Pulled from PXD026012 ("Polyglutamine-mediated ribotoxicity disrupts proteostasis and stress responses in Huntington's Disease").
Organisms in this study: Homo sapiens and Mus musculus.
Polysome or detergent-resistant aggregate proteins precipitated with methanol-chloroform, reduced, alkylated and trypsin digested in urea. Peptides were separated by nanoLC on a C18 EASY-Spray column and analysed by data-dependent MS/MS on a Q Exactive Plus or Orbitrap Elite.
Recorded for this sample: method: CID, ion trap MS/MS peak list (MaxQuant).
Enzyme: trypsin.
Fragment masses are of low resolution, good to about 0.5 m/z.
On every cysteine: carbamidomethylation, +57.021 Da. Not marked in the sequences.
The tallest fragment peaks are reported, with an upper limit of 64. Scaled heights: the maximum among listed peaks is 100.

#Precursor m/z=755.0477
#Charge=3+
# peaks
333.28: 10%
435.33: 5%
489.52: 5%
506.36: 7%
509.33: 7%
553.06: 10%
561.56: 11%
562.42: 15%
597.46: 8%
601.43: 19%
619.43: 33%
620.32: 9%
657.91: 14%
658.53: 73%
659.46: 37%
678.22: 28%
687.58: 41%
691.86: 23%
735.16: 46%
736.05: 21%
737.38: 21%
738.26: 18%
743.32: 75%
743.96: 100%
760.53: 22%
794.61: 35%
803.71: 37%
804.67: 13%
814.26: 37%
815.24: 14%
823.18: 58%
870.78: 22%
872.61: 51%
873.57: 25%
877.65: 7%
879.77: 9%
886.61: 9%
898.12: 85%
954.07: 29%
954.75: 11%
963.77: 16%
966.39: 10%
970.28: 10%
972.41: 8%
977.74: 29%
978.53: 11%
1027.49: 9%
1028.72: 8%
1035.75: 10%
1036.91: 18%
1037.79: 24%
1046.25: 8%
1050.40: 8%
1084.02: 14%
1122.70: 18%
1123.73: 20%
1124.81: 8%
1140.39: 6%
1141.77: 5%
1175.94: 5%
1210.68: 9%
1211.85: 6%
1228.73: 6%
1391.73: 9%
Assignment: ATFDAISK(carb)TYSYLTPDLWK
Probability: 85%
Alternative assignments: n/a
Modified residues: carbamylation on K8
Theoretical neutral mass: 2262.1209 Da
Precursor mass error: +0.2 ppm
Bond coverage: 12 of 18
Observed mass: 2262.121 Da
Ions assigned:
y2+ +WK: 333.28
y4+ +DL: 561.56
y5+ +P: 658.53
y7+ +LT: 872.61
y8+ +Y: 1035.75
y9+ +S: 1122.70
y13++: 823.18
y14++ +I: 879.77
y16++ +DA: 972.41
y17++ +F: 1046.25
b4+: 435.33
b5+ +A: 506.36
b6+ +I: 619.43
b8+ +SK(carb): 877.65
b10+ +TY: 1141.77
b11+ +S: 1228.73
b12+ +Y: 1391.73
b14++ +LT: 803.71
b17++ +PDL: 966.39
y9-H2O++: 553.06
y14-H2O++: 870.78
y16-H2O++: 963.77
b6-H2O+: 601.43
b10-H2O+: 1123.73
b11-H2O+: 1210.68
b12-H2O++: 687.58
b13-H2O++: 743.96
b14-H2O++: 794.61
b6+ isotope: 620.32
y5+ isotope: 659.46
y7+ isotope: 873.57
b10-H2O+ isotope: 1124.81
b11-H2O+ isotope: 1211.85